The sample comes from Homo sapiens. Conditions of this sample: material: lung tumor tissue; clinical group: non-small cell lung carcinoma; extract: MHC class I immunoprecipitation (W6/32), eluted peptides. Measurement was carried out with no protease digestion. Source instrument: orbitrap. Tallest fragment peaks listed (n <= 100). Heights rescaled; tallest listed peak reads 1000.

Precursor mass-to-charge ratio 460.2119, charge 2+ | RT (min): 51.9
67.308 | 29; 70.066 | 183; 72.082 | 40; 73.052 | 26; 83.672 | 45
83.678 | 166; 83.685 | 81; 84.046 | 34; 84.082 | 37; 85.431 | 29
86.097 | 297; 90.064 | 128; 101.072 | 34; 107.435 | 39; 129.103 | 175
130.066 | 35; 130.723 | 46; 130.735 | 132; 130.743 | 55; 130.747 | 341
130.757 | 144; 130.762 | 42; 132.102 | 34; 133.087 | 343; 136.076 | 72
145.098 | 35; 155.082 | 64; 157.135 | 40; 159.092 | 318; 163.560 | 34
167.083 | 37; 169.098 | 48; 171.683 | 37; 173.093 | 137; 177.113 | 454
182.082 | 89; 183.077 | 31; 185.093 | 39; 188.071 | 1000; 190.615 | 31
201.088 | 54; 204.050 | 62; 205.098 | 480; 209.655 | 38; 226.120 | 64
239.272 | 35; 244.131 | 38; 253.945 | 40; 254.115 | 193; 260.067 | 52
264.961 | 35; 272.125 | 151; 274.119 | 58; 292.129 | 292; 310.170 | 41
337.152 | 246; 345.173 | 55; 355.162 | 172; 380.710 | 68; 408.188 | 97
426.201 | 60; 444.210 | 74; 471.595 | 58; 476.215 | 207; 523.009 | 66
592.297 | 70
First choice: EAATAPSSW
Probability correct: 0.99
Next best: n/a
Chemical formula: C40H58N10O15
Backbone bonds with an ion: 5 of 8
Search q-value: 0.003
Protein match: Peroxisomal biogenesis factor 39 (PEX39, Q5I0X4)
Protein positions: 88-96
Protein's organism: Homo sapiens
Neutral mass: 918.409 Da
Stretches of unproven order: E1-A2, T4-A5, P6-S7
Fragment ions: 205.098: y1; 159.092: imm(W); 292.129: y2; 476.215: y4; 254.115: b3-H2O; 70.066: imm(P); 355.162: b4-H2O; 272.125: b3; 173.093: a2; 444.210: b5; 426.201: b5-H2O; 274.119: y2-H2O; 201.088: b2; 244.131: a3; 84.046: imm(E-H2O); 183.077: b2-H2O